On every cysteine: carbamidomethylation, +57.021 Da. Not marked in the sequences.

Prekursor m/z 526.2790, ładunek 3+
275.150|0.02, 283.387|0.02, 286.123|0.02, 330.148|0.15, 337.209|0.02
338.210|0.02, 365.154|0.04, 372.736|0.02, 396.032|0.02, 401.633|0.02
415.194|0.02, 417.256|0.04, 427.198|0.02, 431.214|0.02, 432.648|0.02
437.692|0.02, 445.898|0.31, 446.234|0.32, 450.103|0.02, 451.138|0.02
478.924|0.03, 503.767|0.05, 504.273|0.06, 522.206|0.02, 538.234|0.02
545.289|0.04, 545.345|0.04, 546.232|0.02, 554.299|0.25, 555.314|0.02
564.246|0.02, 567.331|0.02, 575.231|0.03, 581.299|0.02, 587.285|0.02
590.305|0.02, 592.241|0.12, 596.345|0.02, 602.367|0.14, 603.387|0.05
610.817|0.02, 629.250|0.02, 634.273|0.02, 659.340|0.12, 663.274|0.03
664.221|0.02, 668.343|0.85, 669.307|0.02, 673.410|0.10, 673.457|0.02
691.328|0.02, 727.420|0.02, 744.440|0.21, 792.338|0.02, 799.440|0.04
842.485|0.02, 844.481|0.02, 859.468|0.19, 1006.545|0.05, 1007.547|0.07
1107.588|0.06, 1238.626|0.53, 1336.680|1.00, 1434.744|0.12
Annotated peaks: internal PMT (330.15) | y6^2 (337.21) | y3 (417.26) | y12^3 (445.90) | y12^3 iso1 (446.23) | y13^3 (478.92) | y9^2 (503.77) | y9^2 iso1 (504.27) | y10-18^2 (545.29) | y4 (545.35) | y10^2 (554.30) | internal PMTFD (592.24) | y5 (602.37) | y11-18^2 (610.82) | y12-18^2 (659.34) | internal PMTFDA (663.27) | y12^2 (668.34) | y6 (673.41) | y7-17 (727.42) | y7 (744.44) | y8 (859.47) | y9 (1006.55) | y10 (1107.59) | y11 (1238.63) | y13 (1434.74)
Plausible peptides:
* AAVPMTFDAAGKNKR (99%)
Molecular formula: C68H113N21O20S; Precursor mass error: -2.5 ppm; Cleavages seen: 11 of 14; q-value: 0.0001; Protein match: Vitamin B12 receptor (CCNA_01826, A0A0H3C7I0); Organism: Caulobacter vibrioides; Observed mass: 1575.815 Da

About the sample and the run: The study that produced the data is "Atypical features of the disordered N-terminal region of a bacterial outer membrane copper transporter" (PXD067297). Organism: Caulobacter vibrioides NA1000. Conditions of this sample: strain: NA1000; medium: PYE. enzyme=trypsin. Mass spectrometer: timsTOF Pro.